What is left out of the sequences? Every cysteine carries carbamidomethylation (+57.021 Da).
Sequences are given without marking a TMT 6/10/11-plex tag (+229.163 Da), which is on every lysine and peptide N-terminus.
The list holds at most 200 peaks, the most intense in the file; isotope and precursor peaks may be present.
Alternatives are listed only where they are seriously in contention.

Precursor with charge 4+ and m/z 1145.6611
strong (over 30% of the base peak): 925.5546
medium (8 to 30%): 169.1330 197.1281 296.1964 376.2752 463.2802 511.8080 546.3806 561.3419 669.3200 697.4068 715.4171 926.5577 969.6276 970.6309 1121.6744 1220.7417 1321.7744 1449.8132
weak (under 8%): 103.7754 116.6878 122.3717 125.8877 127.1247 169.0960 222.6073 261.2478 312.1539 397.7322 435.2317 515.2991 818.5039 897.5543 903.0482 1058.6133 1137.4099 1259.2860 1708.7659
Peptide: VADLSPIPVVLYSVPANTGLDLPVDAVVTLSQHPNIVGIK [very likely]
Modified residues: only the fixed ones; Explained intensity: 73%; Bond coverage: 11 of 39; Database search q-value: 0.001; Protein: 4-hydroxy-2-oxoglutarate aldolase, mitochondrial (HOGA1, A0ABI7Y803); Protein positions: 157-196; Species: Felis catus; Neutral mass: 4578.615 Da; Order taken from the database: V1-D3, L4-S5, P6-I7, P8-V9, L11-L22, P23-D25, A26-L30, S31-H33, P34-V37, G38-I39
Peak annotations:
- reporter, 127.1247
- PA internal, 169.0960
- PV-CO internal, 169.1330
- PV internal, 197.1281
- PVV internal, 296.1964
- PVD internal, 312.1539
- y1, 376.2752
- b3, 515.2991
- y3, 546.3806
- b5-H2O, 697.4068
- b5, 715.4171
- a7, 897.5543
- y15++, 903.0482
- b7, 925.5546
- b7 13C, 926.5577
- y7, 969.6276
- y7 13C, 970.6309
- y18++, 1058.6133
- b9, 1121.6744
- b10, 1220.7417
- y10, 1321.7744

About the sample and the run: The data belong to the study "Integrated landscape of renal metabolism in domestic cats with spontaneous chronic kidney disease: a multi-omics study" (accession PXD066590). Species sampled: Felis catus. Experimental condition: material: kidney medulla. Peptides were generated by digestion with trypsin. The mass spectrometer used for acquisition was Orbitrap Fusion Lumos.